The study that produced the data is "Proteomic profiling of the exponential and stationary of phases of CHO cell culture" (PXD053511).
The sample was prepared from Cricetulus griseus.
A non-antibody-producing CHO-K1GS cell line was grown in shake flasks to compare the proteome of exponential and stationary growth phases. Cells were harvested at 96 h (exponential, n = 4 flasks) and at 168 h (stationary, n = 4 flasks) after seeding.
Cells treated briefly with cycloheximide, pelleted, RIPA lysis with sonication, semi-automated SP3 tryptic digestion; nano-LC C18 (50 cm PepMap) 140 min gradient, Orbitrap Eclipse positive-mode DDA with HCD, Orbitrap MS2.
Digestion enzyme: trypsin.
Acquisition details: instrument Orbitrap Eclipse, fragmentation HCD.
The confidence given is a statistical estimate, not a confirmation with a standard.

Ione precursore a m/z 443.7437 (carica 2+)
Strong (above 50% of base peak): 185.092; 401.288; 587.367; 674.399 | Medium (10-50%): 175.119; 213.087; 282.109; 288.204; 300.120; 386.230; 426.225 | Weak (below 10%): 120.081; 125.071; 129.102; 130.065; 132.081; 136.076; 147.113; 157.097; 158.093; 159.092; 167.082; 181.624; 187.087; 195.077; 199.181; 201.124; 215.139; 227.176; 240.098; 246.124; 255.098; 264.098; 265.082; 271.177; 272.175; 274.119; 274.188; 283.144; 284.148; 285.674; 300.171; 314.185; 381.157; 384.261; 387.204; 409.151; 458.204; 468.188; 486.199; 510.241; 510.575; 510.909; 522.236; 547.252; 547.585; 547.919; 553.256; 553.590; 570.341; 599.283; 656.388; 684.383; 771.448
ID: DPSWLIR (high, 99%)
Modifications: none
Calculated mass: 885.4709 Da
Mass error: +2.2 ppm
Matched intensity: 81%
Backbone bonds with an ion: 6 of 6
Observed mass: 885.473 Da
Peak assignments:
y5 674.399
y4 587.367
y3 401.288
a2 185.092
y1 175.119
y6^2+ 386.230
y2 288.204
b2 213.087
b3 300.120
b3-18 282.109
y5-18 656.388
imm. W 159.092
SW-28 internal 246.124
b2-18 195.077
SW internal 274.119
y2-17 271.177
SWL internal 387.204
y4-17^2+ 285.674
y6 771.448
y3-17 384.261
y1-17 158.093
LI-28 internal 199.181
b4-18 468.188
y4-17 570.341
LI internal 227.176
a4 458.204
WL internal 300.171
WL-28 internal 272.175
b4 486.199
b5 599.283